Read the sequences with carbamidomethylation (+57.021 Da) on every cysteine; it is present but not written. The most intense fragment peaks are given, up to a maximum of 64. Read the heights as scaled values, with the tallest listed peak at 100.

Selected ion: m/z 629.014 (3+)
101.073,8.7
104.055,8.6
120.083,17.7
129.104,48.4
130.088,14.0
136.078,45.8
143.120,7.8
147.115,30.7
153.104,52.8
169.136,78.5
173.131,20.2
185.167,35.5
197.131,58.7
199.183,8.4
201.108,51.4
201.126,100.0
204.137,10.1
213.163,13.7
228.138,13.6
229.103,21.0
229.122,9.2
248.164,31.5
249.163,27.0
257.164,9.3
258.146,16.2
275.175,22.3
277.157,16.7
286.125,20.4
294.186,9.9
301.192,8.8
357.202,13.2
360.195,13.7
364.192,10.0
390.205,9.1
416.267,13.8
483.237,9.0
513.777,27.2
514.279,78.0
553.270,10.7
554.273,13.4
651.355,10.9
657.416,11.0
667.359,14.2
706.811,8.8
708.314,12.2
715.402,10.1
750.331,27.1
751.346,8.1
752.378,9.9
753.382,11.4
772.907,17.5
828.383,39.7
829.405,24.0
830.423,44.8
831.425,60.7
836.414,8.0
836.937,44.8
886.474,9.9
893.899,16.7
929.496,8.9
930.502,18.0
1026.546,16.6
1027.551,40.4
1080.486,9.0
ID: IVQDADRLDAMGAIGIAR (good, 90%)
Modifications: none | Monoisotopic mass: 1883.9887 Da | Cleavages seen: 6 of 17 | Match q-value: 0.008 | Order not fixed by the main ion series: D4-D9, A10-M11, G12-I14, G15-R18
Peak annotations:
y4	416.267
y7	657.416
y15^2	772.907
y16^2	836.937
y17^2	886.474
b2	213.163
b9	1026.546
b9^2	513.777
a2	185.167
imm(Q)	101.073
imm(M)	104.055

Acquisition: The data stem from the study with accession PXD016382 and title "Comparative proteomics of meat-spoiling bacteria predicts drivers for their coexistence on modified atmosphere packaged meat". Sample details: material: bacterial cells; medium: meat simulation medium; time: exponential growth phase. Proteins were subjected to digestion with trypsin. Fragmentation by HCD; spectra measured on Q Exactive HF-X.